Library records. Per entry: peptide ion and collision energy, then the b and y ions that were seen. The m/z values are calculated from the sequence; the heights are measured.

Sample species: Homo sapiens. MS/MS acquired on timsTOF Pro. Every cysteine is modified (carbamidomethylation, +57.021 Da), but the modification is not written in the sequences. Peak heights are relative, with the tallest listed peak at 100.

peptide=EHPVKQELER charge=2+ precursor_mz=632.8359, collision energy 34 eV
267.109,54(b2) 364.162,25(b3)
546.288,65(y4) 674.347,72(y5)
802.442,13(y6) 848.426,39(b7)
901.510,26(y7) 998.563,100(y8)

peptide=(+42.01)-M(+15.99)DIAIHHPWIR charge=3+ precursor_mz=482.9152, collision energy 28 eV
286.171,25(y4(2+)) 305.080,16(b2)
418.164,14(b3) 423.230,23(y6(2+))
474.282,16(y3) 515.291,25(y8(2+))
571.335,100(y4) 571.833,23(y9(2+))
629.346,44(y10(2+)) 708.394,52(y5)
845.453,31(y6) 958.537,15(y7)
1029.574,2(y8)

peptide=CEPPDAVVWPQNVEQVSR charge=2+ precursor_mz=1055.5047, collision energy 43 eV
361.219,98(y3) 387.133,41(b3)
489.278,60(y4) 599.213,23(b5)
618.321,100(y5) 670.250,65(b6)
717.389,46(y6) 769.319,45(b7)
868.387,76(b8) 1054.466,52(b9)
1056.543,51(y9) 1151.519,29(b10)
1242.623,56(y10) 1341.691,58(y11)

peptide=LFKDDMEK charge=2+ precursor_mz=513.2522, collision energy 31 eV
504.282,31(b4) 522.223,36(y4)
619.309,17(b5) 637.250,38(y5)
750.349,19(b6) 765.345,100(y6)
879.392,18(b7) 912.413,47(y7)

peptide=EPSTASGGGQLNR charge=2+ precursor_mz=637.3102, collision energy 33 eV
530.305,49(y4) 587.326,76(y5)
644.347,62(y6) 701.369,100(y7)
788.401,64(y8) 859.438,94(y9)